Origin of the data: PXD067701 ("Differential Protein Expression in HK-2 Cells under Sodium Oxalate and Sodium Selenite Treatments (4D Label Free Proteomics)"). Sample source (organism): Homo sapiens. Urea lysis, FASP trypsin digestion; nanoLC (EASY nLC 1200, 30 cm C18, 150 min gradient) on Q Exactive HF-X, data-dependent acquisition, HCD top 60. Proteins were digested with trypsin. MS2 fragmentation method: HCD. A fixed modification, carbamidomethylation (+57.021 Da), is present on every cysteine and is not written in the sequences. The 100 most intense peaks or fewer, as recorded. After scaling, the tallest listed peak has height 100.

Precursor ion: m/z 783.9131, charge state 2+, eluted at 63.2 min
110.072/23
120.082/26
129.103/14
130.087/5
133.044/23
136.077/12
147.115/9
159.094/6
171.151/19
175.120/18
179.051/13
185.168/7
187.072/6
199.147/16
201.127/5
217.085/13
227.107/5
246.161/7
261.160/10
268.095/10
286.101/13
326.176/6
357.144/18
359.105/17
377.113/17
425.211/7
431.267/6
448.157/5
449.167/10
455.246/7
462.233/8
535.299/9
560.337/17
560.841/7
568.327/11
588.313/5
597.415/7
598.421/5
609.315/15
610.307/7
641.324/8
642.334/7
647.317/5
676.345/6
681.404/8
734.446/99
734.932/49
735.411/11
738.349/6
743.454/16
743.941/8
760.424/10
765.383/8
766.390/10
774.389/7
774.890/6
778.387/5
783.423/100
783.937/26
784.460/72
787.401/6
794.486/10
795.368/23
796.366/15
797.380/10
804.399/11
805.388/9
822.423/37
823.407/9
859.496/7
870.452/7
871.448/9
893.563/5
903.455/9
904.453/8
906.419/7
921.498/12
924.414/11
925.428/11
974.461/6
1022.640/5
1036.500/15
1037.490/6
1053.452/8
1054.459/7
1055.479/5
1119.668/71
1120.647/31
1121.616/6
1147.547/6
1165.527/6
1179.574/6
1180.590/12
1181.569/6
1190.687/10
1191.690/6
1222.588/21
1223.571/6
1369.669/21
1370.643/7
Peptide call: DTCAPEVILHAVGGK [confident, 99%]
Precursor error: +15.6 ppm; Bond coverage: 10 of 14; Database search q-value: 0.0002; Source protein: 3'(2'),5'-bisphosphate nucleotidase 1 (BPNT1, O95861); Protein positions: 247-261; Taxon: Homo sapiens; Stretches of unproven order: D1-T2, P5-E6, A11-V12
Labelled peaks:
ion	m/z
Imm-H	110.072
y1-H2O	129.103
y1-NH3	130.087
Imm-C(cam)	133.044
y1	147.115
b2	217.085
y3	261.160
PEV internal	326.176
b3-H2O	359.105
b3	377.113
y5	431.267
b4	448.157
y11++	560.337
y11++ M+1	560.841
y6	568.327
y7	681.404
y8	794.486
y9	893.563
y11	1119.668
y12	1190.687
y12 M+1	1191.690